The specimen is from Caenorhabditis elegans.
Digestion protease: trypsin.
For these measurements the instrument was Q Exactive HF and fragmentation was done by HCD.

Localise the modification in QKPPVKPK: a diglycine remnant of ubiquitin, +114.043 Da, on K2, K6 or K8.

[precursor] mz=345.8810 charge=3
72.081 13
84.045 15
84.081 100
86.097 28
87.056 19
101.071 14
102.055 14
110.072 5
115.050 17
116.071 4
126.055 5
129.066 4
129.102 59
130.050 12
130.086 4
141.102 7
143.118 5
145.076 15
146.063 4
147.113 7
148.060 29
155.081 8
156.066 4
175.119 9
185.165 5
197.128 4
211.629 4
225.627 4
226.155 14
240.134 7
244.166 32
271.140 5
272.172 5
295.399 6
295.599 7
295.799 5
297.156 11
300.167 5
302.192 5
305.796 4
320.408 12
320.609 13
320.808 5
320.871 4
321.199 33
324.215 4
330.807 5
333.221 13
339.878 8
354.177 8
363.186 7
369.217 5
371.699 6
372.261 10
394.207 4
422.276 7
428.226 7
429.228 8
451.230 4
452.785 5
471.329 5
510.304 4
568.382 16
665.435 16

The assignment to K2 agrees with y(6)²⁺ at 333.221, y(5) at 568.382 and y(6) at 665.435, while the assignment to K6 does not. The assignment to K2 agrees with y(2) at 244.166, y(5) at 568.382 and y(6) at 665.435, while the assignment to K8 does not. The peptide is QK[GG]PPVKPK; the site is K2.

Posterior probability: 0.99
Assigned peaks: 147.113 y(1) | 244.166 y(2) | 372.261 y(3) | 471.329 y(4) | 568.382 y(5) | 665.435 y(6) | 333.221 y(6)²⁺ | 129.102 y(1)-H2O | 130.086 y(1)-NH3 | 226.155 y(2)-H2O | 354.177 b(2)-NH3 | 451.230 b(3)-NH3 | 225.627 b(3)-H2O²⁺ | 101.071 a(1) | 339.878 prec-H2O³⁺ | 422.276 int(PPVK) | 72.081 imm. V | 84.045 imm. Q-NH3 | 84.081 imm. K-NH3